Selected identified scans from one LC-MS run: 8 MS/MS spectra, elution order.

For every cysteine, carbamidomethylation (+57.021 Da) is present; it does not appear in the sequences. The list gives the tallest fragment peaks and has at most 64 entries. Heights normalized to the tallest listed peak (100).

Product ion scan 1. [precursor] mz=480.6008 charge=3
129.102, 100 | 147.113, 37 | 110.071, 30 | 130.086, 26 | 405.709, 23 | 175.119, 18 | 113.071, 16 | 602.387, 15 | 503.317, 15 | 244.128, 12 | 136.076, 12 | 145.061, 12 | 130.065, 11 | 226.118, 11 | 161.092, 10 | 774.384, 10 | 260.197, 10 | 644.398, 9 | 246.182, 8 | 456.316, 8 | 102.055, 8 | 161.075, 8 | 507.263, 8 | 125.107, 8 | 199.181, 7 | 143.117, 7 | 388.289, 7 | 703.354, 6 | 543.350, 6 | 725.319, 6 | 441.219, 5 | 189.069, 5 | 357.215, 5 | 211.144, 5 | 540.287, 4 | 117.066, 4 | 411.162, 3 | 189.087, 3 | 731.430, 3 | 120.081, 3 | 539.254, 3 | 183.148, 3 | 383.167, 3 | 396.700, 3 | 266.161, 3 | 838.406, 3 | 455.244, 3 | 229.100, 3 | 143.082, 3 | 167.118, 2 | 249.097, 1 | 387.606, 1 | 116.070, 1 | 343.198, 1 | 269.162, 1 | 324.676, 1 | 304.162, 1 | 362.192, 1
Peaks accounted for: y1 at 147.113; y2 at 260.197; y3 at 388.289; y4 at 503.317; y5 at 602.387; b2 at 145.061; b4 at 411.162; b5 at 539.254; b7 at 725.319; b8 at 838.406; y1-H2O at 129.102; y1-NH3 at 130.086; a2 at 117.066; a4 at 383.167; int VDK at 343.198; int DKI at 357.215; imm E at 102.055; imm H at 110.071
Candidate: SGEHKEGIVDKIK
Confidence: very strong
Calculated monoisotopic mass: 1438.7780 Da
Intensity explained: 53%

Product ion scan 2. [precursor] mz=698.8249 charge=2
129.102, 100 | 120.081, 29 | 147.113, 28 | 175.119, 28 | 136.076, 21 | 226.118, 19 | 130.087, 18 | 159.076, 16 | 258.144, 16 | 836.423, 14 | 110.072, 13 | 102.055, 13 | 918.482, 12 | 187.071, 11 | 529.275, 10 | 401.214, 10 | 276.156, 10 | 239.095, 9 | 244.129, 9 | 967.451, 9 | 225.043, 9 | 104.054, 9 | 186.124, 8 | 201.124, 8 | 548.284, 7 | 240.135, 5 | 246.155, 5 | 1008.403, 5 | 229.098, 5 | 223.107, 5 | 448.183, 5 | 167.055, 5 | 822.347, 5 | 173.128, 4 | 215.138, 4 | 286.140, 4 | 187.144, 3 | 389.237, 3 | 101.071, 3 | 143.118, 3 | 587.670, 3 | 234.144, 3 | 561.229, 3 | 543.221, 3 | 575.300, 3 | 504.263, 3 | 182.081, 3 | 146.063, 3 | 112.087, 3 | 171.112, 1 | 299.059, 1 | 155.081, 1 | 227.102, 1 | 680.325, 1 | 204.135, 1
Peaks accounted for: y1 at 147.113; y2 at 276.156; y3 at 389.237; y4 at 504.263; y5 at 575.300; y7 at 836.423; y8 at 967.451; y9²⁺ at 548.284; b2 at 187.071; b5 at 561.229; b7 at 822.347; b9 at 1008.403; y1-H2O at 129.102; y1-NH3 at 130.087; y2-H2O at 258.144; b5-H2O at 543.221; a2 at 159.076; int NFAD at 448.183; imm E at 102.055; imm M at 104.054; imm F at 120.081
Candidate: DADKMNFADIEK
Confidence: very strong
Calculated monoisotopic mass: 1395.6340 Da
Intensity explained: 58%

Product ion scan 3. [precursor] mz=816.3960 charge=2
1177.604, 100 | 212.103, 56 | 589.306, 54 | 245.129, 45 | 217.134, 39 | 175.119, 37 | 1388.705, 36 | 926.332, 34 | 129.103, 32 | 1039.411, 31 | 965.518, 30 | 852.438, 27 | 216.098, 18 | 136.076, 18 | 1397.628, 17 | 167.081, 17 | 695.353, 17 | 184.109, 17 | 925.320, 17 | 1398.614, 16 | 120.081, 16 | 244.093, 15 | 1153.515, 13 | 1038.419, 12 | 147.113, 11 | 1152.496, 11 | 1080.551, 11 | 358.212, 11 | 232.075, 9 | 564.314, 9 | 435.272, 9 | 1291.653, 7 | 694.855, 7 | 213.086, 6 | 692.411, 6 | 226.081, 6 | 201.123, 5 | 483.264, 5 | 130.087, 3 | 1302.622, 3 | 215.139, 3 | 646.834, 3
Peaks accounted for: y1 at 175.119; y3 at 435.272; y4 at 564.314; y5 at 692.411; y6 at 852.438; y7 at 965.518; y7²⁺ at 483.264; y8 at 1080.551; y9 at 1177.604; y9²⁺ at 589.306; y10 at 1291.653; y11 at 1388.705; y11²⁺ at 694.855; b2 at 244.093; b2-H2O at 226.081; a2 at 216.098; int PN-CO at 184.109; int PN at 212.103; int PD at 213.086; imm F at 120.081
Candidate: NEPNPDLCKELFR
Confidence: very strong
Calculated monoisotopic mass: 1630.7773 Da
Intensity explained: 56%

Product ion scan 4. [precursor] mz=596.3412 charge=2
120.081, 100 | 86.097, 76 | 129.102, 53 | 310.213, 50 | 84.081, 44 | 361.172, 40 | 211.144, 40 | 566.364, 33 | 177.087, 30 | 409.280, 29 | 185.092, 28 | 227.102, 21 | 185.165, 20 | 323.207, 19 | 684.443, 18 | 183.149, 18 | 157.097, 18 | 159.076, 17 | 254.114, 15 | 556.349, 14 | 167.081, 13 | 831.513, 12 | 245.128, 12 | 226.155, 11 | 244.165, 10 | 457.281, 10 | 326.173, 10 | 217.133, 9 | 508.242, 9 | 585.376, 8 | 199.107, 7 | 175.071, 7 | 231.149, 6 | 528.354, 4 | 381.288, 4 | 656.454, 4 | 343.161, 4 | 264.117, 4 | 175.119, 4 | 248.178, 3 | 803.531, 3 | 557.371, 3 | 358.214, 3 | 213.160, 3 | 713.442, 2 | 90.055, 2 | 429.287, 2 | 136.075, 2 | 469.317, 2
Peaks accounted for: y1 at 90.055; y2 at 177.087; y3 at 264.117; y4 at 361.172; y5 at 508.242; b5 at 585.376; b6 at 684.443; b7 at 831.513; y2-H2O at 159.076; y4-H2O at 343.161; a2 at 248.178; a6 at 656.454; int PLV at 310.213; int FPL at 358.214; int PLVV at 409.280; int FPLV at 457.281; int PLVVF at 556.349; imm K-NH3 at 84.081; imm L/I at 86.097; imm F at 120.081
Candidate: KFPLVVFPSSA
Confidence: very strong
Calculated monoisotopic mass: 1190.6699 Da
Intensity explained: 56%

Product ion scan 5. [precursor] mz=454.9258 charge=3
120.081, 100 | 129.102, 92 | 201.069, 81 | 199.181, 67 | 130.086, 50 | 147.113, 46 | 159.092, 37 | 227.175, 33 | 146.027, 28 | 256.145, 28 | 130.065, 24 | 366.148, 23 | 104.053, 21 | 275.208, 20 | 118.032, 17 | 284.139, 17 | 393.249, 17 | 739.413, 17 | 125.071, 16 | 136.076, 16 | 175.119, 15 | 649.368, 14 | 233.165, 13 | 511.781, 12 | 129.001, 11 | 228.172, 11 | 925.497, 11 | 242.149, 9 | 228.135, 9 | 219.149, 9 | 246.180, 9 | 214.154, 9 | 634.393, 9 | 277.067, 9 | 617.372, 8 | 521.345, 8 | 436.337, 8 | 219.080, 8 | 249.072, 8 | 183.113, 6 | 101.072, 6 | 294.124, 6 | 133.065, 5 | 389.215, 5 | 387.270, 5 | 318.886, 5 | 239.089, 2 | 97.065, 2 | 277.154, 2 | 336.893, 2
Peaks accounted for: y1 at 147.113; y2 at 275.208; y4 at 521.345; y6 at 739.413; y7 at 925.497; y8²⁺ at 511.781; b2 at 227.175; y1-H2O at 129.102; y1-NH3 at 130.086; a2 at 199.181; int SM-H2O at 201.069; int SM at 219.080; int LN at 228.135; int VK at 228.172; int PW-CO at 256.145; int PW at 284.139; int SMF at 366.148; imm M at 104.053; imm F at 120.081; imm W at 159.092
Candidate: ILNPWSMFVKK
Confidence: very strong
Calculated monoisotopic mass: 1361.7530 Da
Intensity explained: 70%

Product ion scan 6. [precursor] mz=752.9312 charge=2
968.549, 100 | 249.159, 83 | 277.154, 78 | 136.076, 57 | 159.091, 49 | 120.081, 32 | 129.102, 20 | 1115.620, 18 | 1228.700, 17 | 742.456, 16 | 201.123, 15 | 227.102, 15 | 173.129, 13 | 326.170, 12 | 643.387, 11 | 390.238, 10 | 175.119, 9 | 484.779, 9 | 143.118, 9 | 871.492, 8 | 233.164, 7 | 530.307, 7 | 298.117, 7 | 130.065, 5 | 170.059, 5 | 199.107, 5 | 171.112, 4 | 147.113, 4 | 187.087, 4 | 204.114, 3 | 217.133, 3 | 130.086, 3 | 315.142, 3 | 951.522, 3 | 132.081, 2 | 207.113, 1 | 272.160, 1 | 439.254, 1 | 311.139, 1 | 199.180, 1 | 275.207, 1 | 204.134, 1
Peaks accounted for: y1 at 175.119; y4 at 530.307; y5 at 643.387; y6 at 742.456; y7 at 871.492; y8 at 968.549; y8²⁺ at 484.779; y9 at 1115.620; y10 at 1228.700; b2 at 277.154; b3 at 390.238; y8-NH3 at 951.522; a2 at 249.159; int PE-CO at 199.107; int PE at 227.102; int PEV at 326.170; int PEVI at 439.254; imm F at 120.081; imm Y at 136.076
Candidate: YILFPEVIQNLR
Confidence: very strong
Calculated monoisotopic mass: 1503.8449 Da
Intensity explained: 75%

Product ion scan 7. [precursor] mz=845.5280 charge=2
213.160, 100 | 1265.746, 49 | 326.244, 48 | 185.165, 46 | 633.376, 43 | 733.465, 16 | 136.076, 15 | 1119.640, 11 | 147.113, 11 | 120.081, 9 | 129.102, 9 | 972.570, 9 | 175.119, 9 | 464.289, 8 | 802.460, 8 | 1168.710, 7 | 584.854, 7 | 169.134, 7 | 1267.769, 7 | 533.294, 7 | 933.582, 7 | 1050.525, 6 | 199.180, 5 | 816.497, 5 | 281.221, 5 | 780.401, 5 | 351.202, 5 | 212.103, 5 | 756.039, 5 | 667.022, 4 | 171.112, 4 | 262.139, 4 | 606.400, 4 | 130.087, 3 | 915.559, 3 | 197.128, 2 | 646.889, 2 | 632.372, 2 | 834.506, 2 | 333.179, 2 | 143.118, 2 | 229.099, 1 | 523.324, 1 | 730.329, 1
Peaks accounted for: y1 at 147.113; y2 at 262.139; y3 at 333.179; y5 at 533.294; y6 at 632.372; y8 at 802.460; y9 at 915.559; y10 at 972.570; y12 at 1168.710; y12²⁺ at 584.854; y13 at 1265.746; y13²⁺ at 633.376; b2 at 213.160; b3 at 326.244; y1-H2O at 129.102; y1-NH3 at 130.087; a2 at 185.165; int GL-CO at 143.118; int VP-CO at 169.134; int GL at 171.112; int VP at 197.128; int PPVG at 351.202; int PPVGL at 464.289
Candidate: LVLVPPVGLGIVTVADK
Confidence: very strong
Calculated monoisotopic mass: 1689.0440 Da
Intensity explained: 75%

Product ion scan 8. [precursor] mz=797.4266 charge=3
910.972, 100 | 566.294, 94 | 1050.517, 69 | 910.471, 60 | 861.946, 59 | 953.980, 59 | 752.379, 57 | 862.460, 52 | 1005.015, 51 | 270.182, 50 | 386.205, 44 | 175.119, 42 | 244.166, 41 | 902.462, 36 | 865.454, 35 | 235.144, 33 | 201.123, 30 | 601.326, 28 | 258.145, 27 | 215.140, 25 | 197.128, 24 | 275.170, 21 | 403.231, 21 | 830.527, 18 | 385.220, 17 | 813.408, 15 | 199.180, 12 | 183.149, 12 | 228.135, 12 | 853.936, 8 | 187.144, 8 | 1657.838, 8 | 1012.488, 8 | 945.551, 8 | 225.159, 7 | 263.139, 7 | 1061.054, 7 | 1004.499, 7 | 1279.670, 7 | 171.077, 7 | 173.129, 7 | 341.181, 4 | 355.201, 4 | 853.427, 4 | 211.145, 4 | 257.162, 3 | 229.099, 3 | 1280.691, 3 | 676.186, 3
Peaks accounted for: y1 at 175.119; y7 at 830.527; y8 at 945.551; y14²⁺ at 813.408; y15²⁺ at 861.946; y16²⁺ at 910.471; y17²⁺ at 953.980; y18²⁺ at 1004.499; y19²⁺ at 1061.054; b3 at 270.182; y4-H2O²⁺ at 257.162; y15-NH3²⁺ at 853.427; y16²⁺+i at 910.972
Candidate: GVLLTSPPPSFSFDDLVSSLRR
Confidence: strong
Calculated monoisotopic mass: 2389.2642 Da
Intensity explained: 34%

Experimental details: This one is from Arabidopsis thaliana. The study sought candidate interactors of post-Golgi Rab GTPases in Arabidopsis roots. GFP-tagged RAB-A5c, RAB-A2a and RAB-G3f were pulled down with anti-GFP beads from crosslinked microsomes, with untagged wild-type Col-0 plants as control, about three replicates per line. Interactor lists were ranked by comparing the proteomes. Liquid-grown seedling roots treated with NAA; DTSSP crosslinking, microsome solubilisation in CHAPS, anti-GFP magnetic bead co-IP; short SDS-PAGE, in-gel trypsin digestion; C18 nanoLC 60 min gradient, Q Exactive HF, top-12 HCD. Experimental condition: strain: Col-0; material: roots; treatment: naphthyl acetic acid; dose: 5 µM; time: 3 days after treatment (17 days growth); medium: 0.3x Murashige and Skoog, 1% sucrose, liquid; extract: anti-GFP co-immunoprecipitation of crosslinked microsomes. Digested with trypsin.